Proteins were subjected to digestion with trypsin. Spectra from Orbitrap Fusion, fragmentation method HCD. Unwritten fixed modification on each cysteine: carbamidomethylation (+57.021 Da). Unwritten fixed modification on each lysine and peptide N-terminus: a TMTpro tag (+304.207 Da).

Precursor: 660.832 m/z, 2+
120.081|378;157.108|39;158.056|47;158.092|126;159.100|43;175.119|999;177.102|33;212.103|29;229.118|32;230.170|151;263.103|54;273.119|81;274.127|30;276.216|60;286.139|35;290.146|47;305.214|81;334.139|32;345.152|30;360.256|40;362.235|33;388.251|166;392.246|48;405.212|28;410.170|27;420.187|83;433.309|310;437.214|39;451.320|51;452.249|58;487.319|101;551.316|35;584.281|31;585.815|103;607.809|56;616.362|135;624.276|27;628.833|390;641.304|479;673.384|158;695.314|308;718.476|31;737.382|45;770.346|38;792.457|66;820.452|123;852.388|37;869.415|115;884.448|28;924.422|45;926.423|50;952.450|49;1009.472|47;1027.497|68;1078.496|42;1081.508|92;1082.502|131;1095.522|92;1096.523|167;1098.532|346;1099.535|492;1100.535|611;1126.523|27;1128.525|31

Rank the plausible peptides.
M(+15.99)VEGFFDR
Match probability: 99%

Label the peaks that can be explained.
y(1) 175.119, y(5) 641.304, prec-CH4SO(2+) 628.833, imm(F) 120.081, b(4)-CH4SO 673.384, b(3)-CH4SO 616.362, y(1)-NH3 158.092, b(5)-CH4SO 820.452, y(7) 869.415, b(2)-CH4SO 487.319, y(3)-NH3 420.187, intact tag 305.214, y(2)-NH3 273.119, b(1) 452.249, y(2) 290.146, b(4) 737.382, y(1)-H2O 157.108, y(3) 437.214, y(6) 770.346, y(7)-NH3 852.388, b(2) 551.316, int. VEG 286.139, int. EGF 334.139, b(7)-H2O 1128.525, y(4) 584.281, b(5) 884.448, y(5)-NH3 624.276, int. FFD 410.170

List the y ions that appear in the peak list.
y1, y2, y3, y4, y5, y6 and y7.

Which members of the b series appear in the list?
b1, b2, b4 and b5.